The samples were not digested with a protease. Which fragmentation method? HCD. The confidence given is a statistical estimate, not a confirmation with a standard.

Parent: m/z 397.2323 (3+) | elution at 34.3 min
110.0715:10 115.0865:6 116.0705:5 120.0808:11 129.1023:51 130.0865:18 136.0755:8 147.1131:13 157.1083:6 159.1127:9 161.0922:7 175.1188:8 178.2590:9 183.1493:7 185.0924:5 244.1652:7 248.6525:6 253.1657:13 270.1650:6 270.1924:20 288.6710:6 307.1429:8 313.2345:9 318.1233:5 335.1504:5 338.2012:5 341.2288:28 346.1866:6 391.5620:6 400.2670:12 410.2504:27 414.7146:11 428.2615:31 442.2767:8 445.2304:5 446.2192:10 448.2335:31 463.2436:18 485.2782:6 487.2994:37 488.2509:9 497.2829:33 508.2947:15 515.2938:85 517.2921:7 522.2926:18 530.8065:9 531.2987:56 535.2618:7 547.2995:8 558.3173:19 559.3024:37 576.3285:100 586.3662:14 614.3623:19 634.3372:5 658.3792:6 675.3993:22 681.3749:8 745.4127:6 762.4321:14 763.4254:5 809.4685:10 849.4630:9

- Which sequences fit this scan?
  RLASSVLRCGK (firm)

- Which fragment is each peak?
  y1-18 = 129.10 | y1-17 = 130.09 | y1 = 147.11 | b2-17 = 253.17 | b2 = 270.19 | y5^2 = 288.67 | y3 = 307.14 | a3 = 313.23 | y6^2 = 338.20 | b3 = 341.23 | parent-17^3 = 391.56 | a4 = 400.27 | b4-18 = 410.25 | b4 = 428.26 | b8^2 = 442.28 | y4-18 = 445.23 | y4-17 = 446.22 | y4 = 463.24 | a5 = 487.30 | b5-18 = 497.28 | y10-18^2 = 508.29 | b5 = 515.29 | y10^2 = 517.29 | b10^2 = 522.29 | y5-17 = 559.30 | y5 = 576.33 | a6 = 586.37 | b6 = 614.36 | y6-17 = 658.38 | y6 = 675.40 | y7 = 762.43 | y8 = 849.46

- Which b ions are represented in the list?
  b2, b3, b4, b5, b6, b8 and b10.

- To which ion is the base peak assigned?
  m/z 576.3285 is y5: the last 5 residues (LRCGK), charge 1+.

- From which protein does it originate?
  Large ribosomal subunit protein eL19 (RPL19, P84098), residues 9 to 19.